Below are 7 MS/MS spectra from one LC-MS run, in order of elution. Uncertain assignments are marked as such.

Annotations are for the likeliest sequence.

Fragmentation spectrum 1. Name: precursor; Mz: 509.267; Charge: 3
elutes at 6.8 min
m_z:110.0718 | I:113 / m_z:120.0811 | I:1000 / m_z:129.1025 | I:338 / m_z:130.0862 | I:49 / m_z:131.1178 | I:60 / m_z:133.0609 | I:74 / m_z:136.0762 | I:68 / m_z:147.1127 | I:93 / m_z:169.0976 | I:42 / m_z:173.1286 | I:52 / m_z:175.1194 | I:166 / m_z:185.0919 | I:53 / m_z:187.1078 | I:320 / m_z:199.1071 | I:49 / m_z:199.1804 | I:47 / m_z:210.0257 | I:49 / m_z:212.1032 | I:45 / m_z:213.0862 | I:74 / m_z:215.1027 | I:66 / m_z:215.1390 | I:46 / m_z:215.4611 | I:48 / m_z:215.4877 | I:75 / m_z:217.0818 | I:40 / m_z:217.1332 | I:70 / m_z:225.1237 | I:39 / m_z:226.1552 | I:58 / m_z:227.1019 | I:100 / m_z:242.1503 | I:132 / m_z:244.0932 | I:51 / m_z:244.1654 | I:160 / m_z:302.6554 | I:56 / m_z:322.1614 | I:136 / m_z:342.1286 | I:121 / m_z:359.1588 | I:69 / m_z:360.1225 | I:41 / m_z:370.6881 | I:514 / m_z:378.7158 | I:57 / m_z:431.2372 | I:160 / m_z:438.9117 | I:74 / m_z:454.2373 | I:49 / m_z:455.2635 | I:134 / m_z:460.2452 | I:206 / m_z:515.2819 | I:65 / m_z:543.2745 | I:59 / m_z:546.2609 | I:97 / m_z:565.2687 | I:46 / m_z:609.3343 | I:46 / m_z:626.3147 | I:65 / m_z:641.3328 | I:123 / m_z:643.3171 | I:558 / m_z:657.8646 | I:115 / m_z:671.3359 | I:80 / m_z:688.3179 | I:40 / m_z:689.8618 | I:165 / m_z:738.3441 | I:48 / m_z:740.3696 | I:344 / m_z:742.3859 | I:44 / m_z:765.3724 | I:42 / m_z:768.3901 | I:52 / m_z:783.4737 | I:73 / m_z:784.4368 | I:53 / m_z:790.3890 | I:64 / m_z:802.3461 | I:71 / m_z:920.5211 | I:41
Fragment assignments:
147.1127  y1 +K
244.1654  y2 +P
455.2635  y4 +PN
783.4737  y7 +SLK
920.5211  y8 +H
641.3328  y11(2+) +DM[Oxidation]V
689.8618  y12(2+) +P
460.2452  y12(3+)
129.1025  y1-18
130.0862  y1-17
226.1552  y2-18
609.3343  y11-64(2+)
657.8646  y12-64(2+)
217.1332  a2
360.1225  internal PDM[Oxidation]
110.0718  immonium H
120.0811  immonium F
Plausible peptides:
1) FPDM[Oxidation]VHSLKPNPK	secure

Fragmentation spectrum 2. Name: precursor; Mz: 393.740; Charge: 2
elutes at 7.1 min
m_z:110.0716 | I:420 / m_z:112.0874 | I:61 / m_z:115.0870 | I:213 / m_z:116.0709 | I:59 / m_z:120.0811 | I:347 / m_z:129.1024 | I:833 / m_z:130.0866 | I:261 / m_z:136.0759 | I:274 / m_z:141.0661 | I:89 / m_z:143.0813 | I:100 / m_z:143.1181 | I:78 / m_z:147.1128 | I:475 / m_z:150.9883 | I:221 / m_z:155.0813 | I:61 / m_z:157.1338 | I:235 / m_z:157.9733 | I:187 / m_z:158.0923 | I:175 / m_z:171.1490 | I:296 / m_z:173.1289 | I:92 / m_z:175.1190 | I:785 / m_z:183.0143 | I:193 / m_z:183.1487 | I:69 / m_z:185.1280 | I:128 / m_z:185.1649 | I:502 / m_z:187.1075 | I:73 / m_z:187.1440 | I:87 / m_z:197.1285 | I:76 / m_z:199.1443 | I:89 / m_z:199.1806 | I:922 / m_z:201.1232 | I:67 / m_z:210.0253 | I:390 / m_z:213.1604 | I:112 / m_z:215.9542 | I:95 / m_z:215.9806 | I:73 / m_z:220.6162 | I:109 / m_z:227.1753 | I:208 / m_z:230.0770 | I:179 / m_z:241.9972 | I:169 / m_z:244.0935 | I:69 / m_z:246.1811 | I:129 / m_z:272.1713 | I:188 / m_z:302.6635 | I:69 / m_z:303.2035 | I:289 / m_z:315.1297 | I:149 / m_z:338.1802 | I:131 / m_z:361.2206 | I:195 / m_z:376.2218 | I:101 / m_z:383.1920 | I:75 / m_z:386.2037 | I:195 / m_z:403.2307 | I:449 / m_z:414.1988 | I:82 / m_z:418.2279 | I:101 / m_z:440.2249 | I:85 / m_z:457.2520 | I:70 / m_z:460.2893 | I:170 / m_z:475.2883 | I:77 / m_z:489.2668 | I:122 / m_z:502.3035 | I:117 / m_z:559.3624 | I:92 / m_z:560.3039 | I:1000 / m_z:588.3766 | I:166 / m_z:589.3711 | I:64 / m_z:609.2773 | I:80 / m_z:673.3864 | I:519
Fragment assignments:
147.1128  y1 +K
246.1811  y2 +V
303.2035  y3 +G
418.2279  y4 +D
489.2668  y5 +A
560.3039  y6 +A
673.3864  y7 +L
227.1753  b2 +IL
129.1024  y1-18
130.0866  y1-17
199.1806  a2
244.0935  internal ADG
315.1297  internal AADG
Plausible peptides:
1) ILAADGVK	secure

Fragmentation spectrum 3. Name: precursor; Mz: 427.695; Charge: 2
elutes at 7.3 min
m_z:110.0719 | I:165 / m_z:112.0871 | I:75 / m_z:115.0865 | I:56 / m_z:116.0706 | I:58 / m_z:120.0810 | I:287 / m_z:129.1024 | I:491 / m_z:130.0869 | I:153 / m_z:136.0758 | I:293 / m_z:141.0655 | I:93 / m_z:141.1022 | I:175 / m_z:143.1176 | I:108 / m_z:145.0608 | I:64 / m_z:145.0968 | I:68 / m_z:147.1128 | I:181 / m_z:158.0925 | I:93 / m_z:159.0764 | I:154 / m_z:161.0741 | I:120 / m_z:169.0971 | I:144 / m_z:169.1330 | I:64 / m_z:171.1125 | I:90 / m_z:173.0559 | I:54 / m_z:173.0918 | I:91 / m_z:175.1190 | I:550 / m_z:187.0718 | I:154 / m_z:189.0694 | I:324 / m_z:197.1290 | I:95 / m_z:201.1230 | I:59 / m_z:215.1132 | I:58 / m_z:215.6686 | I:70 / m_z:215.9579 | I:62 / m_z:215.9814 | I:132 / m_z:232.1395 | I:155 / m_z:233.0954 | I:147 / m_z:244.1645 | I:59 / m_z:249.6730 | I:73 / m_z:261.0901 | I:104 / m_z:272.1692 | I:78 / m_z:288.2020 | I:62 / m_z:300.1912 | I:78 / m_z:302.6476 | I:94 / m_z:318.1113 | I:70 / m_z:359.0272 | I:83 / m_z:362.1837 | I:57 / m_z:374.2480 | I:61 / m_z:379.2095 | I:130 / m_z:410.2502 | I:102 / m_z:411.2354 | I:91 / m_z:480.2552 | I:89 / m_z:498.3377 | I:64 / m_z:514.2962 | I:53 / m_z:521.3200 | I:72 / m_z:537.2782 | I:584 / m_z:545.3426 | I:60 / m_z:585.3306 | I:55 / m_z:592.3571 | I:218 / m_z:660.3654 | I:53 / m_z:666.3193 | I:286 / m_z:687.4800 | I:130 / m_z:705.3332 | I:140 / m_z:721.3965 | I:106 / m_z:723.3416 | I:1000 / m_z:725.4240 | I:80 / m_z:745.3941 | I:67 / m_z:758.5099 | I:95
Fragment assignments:
175.1190  y1 +R
232.1395  y2 +G
379.2095  y3 +F
480.2552  y4 +T
537.2782  y5 +G
666.3193  y6 +E
723.3416  y7 +G
189.0694  b2 +MG
318.1113  b3 +E
158.0925  y1-17
215.1132  y2-17
362.1837  y3-17
705.3332  y7-18
161.0741  a2
141.0655  internal GT-18
159.0764  internal GT
187.0718  internal GE
112.0871  immonium R-17
120.0810  immonium F
Plausible peptides:
1) MGEGTFGR	secure

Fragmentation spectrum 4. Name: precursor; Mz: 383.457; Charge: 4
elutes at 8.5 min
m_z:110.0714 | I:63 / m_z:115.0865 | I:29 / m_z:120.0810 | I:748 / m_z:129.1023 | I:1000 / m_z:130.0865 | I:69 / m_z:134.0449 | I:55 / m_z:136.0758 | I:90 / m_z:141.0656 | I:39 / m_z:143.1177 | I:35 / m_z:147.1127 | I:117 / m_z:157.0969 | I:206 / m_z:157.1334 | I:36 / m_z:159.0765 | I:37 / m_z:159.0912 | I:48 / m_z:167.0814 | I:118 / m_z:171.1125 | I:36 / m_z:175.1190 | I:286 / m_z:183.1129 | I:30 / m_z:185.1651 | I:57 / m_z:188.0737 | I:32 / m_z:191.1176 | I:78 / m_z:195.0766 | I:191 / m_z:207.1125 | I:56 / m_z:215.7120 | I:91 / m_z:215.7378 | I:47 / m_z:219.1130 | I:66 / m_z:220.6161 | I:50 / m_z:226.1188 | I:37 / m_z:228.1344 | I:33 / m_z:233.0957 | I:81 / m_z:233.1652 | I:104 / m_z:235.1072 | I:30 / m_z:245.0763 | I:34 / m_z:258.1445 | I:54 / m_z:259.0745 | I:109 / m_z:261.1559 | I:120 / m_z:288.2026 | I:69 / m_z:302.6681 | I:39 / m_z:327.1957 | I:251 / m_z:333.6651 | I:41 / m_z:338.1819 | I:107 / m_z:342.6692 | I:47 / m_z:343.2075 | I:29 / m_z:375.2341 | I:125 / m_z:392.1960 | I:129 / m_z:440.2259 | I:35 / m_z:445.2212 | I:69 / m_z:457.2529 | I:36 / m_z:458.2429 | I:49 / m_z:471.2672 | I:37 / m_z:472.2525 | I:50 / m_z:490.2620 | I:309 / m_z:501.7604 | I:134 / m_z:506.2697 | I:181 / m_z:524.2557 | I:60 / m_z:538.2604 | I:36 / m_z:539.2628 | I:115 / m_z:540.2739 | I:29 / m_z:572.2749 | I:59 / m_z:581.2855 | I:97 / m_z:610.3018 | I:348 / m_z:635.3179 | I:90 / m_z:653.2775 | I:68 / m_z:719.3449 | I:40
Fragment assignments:
175.1190  y1 +R
343.2075  y3 +PA
327.1957  y6(2+) +GPR
458.2429  y8(2+) +FD
501.7604  y9(2+) +S
120.0810  immonium F
Plausible peptides:
1) KIASESFDGPRPAR	probable

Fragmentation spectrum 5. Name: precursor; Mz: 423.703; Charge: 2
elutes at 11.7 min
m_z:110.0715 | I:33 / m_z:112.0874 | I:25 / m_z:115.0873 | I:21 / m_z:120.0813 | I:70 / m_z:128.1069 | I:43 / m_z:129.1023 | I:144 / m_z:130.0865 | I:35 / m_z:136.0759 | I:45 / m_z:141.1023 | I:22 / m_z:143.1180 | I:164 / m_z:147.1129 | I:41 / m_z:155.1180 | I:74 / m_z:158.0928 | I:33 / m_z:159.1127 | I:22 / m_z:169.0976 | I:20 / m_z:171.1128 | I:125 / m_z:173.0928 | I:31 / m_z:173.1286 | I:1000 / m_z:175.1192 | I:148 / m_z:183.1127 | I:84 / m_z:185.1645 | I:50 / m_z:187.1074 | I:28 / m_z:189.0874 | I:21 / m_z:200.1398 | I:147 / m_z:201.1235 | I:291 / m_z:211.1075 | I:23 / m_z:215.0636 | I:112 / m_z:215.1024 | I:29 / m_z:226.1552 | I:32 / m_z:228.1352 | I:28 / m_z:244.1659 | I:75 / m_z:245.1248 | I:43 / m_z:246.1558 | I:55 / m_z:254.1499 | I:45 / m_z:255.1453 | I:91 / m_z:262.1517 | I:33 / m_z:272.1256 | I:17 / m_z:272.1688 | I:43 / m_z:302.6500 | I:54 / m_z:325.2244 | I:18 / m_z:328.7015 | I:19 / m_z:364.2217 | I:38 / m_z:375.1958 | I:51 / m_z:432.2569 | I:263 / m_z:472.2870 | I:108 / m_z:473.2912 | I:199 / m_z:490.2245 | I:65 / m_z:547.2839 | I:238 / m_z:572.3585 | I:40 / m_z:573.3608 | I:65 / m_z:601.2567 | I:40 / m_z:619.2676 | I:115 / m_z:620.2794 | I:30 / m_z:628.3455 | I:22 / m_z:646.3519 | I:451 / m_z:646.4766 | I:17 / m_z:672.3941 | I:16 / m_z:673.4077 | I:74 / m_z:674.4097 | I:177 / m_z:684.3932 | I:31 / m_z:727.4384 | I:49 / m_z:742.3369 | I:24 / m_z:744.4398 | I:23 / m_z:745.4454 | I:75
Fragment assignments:
175.1192  y1 +R
246.1558  y2 +A
375.1958  y3 +E
490.2245  y4 +D
619.2676  y5 +E
228.1352  b2 +NL
601.2567  b5 +EDE
158.0928  y1-17
211.1075  b2-17
200.1398  a2
112.0874  immonium R-17
Plausible peptides:
1) NLEDEAR	probable

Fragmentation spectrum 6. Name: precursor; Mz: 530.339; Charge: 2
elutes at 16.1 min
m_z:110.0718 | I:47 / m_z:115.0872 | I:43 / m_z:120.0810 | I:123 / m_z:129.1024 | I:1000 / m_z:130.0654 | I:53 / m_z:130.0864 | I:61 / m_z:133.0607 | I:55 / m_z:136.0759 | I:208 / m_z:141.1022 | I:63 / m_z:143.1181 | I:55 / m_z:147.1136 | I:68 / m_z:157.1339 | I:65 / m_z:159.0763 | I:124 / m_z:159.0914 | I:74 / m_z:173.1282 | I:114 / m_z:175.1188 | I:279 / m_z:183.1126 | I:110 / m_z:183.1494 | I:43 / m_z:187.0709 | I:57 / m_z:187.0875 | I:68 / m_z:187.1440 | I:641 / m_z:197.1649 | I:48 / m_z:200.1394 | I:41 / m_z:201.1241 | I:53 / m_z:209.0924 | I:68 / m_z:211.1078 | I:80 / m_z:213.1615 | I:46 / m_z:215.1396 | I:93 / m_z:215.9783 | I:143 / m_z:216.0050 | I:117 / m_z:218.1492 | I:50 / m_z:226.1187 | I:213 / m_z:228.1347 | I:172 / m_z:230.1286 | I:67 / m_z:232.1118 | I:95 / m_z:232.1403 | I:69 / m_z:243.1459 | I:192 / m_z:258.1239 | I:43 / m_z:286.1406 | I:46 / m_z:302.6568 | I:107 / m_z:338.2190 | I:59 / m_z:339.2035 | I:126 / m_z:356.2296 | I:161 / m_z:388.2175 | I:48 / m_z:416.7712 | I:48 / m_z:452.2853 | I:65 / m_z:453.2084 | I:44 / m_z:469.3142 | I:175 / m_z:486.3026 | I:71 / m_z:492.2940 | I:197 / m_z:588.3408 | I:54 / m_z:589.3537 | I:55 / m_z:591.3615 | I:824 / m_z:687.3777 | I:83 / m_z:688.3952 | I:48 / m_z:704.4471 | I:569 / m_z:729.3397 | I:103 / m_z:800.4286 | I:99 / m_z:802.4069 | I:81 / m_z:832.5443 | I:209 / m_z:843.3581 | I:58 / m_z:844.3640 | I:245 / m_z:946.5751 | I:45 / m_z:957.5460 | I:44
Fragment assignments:
175.1188  y1 +R
232.1403  y2 +G
492.2940  y4 +FI
591.3615  y5 +V
704.4471  y6 +I
832.5443  y7 +K
416.7712  y7(2+)
946.5751  y8 +N
228.1347  b2 +IN
356.2296  b3 +K
469.3142  b4 +I
211.1078  b2-17
338.2190  b3-18
339.2035  b3-17
452.2853  b4-17
200.1394  a2
120.0810  immonium F
Plausible peptides:
1) INKIVFIGR	secure

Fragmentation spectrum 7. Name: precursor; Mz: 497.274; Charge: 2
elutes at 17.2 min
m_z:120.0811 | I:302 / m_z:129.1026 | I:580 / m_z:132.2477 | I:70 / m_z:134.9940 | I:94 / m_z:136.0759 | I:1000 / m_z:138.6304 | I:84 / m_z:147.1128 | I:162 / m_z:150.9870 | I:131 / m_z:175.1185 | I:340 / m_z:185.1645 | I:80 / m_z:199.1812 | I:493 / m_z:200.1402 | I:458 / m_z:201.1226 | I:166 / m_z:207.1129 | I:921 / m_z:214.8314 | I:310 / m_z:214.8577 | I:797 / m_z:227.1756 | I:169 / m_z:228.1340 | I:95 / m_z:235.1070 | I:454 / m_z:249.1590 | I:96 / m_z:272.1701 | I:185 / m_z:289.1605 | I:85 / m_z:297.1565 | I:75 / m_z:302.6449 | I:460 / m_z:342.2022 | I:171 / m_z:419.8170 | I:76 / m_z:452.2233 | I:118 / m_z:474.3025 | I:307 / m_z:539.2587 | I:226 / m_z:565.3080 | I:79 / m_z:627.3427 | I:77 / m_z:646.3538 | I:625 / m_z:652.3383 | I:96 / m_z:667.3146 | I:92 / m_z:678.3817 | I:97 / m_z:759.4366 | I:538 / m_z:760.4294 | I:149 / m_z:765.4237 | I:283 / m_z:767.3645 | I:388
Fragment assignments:
175.1185  y1 +R
289.1605  y2 +N
452.2233  y3 +Y
539.2587  y4 +S
652.3383  y5 +I
767.3645  y6 +D
227.1756  b2 +LL
342.2022  b3 +D
199.1812  a2
136.0759  immonium Y
Plausible peptides:
1) LLDISYNR	uncertain
2) LLDLSYNR	uncertain

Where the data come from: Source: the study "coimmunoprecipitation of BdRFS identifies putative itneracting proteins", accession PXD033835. The specimen is from Brachypodium distachyon. Experimental condition: material: leaf; health: healthy; extract: co-immunoprecipitation eluate, in-gel trypsin digest. Protease used: trypsin. MS2 spectra: HCD, acquired on Q Exactive HF.